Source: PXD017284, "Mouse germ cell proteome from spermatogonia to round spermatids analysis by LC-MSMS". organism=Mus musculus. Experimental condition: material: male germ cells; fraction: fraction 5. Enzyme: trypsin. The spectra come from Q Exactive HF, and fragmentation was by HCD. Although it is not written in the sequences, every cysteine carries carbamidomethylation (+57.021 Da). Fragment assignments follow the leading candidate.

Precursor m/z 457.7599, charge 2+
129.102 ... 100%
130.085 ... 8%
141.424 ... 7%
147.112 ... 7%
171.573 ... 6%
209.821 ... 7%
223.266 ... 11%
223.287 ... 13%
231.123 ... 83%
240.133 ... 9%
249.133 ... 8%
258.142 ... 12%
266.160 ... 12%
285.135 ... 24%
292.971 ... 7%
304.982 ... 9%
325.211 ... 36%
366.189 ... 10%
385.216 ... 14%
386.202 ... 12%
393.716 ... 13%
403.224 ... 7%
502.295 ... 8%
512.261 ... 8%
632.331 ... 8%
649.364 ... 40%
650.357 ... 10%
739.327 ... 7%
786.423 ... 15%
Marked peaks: 147.112 is y(1) +K | 403.224 is y(3) +QQ | 502.295 is y(4) +V | 649.364 is y(5) +F | 786.423 is y(6) +H | 393.716 is y(6)++ | 266.160 is b(2) +KH | 129.102 is y(1)-H2O | 130.085 is y(1)-NH3 | 258.142 is y(2)-NH3 | 385.216 is y(3)-H2O | 386.202 is y(3)-NH3 | 632.331 is y(5)-NH3 | 249.133 is b(2)-NH3 | 512.261 is int. HFVQ
Leading candidate: KHFVQQK (firm, 99%)
Chemical formula: C42H67N13O10 | Calculated monoisotopic mass: 913.5134 Da | Share of listed intensity explained: 53% | Backbone bonds with an ion: 5 of 6 | Protein's organism: Mus musculus | Precursor neutral mass: 913.505 Da